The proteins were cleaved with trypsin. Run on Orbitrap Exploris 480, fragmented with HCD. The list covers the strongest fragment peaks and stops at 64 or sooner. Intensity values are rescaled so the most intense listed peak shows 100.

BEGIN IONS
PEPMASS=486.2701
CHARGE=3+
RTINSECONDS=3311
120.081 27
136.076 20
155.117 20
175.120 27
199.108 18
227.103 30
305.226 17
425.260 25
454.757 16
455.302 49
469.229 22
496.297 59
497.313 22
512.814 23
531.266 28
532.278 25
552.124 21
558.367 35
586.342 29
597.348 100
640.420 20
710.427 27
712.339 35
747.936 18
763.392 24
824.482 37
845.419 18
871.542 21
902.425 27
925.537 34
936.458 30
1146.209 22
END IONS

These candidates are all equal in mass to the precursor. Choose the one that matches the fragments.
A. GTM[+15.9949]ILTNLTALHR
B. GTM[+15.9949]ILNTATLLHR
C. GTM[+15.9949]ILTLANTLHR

The answer is A. In terms of matched b and y ions, the counts are 8 for A, 5 for B and 5 for C.

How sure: almost certain, 99%
Annotated peaks:
- 175.120: y1
- 425.260: y3
- 496.297: y4
- 597.348: y5
- 710.427: y6
- 824.482: y7
- 925.537: y8
- 532.278: b5
- 454.757: y8-NH3(2+)